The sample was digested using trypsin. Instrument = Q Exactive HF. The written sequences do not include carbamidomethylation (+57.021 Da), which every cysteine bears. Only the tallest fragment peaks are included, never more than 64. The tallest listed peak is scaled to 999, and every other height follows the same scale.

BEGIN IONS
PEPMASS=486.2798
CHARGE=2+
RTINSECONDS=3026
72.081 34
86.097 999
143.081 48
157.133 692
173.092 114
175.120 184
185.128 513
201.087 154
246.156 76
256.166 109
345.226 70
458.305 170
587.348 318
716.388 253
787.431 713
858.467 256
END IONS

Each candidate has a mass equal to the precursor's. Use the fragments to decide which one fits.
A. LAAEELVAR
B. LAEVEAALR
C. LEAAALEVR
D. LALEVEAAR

Which one? A, LAAEELVAR.

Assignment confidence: 99%
Labelled peaks:
72.081,imm(V)
86.097,imm(L/I)
143.081,int(AA)
157.133,a2
173.092,int(AE-CO)
175.120,y1
185.128,b2
201.087,int(AE)
246.156,y2
256.166,b3
345.226,y3
458.305,y4
587.348,y5
716.388,y6
787.431,y7
858.467,y8